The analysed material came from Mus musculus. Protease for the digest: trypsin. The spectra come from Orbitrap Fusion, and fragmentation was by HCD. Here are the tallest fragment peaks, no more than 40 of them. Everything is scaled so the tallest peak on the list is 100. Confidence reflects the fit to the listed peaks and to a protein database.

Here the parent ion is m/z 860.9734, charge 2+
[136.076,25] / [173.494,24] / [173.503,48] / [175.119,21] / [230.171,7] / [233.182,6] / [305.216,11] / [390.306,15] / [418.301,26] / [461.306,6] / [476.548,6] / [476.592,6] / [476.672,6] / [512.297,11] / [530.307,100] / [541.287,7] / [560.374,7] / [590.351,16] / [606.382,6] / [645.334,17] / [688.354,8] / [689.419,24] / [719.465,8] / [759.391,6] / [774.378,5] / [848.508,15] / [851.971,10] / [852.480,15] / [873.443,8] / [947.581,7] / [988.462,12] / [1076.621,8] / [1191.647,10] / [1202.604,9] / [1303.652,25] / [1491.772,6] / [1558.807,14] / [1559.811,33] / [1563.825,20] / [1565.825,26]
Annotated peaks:
175.119	y1
305.216	cleaved tag
390.306	a1
418.301	b1
512.297	y4-H2O
530.307	y4
606.382	b3
645.334	y5
719.465	b4
774.378	y6
848.508	b5
851.971	precursor-H2O 2+
852.480	precursor-H2O 2+ iso1
873.443	y7
947.581	b6
1076.621	b7
1191.647	b8
1202.604	y10
1303.652	y11
Hits:
1. (+304.21)-ITSLEVEN(+0.98)QNLR [confident, 99%]
Modified residues: a TMTpro tag on the N-terminus and deamidation on N8
Calculated mass: 1719.9328 Da
Precursor mass error: -0.3 ppm
Bonds covered: 9 of 11
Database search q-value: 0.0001
From protein: Elongation factor 1-delta (Eef1d, P57776)
Location: 84-95
Order not fixed by the main ion series: Q9-L11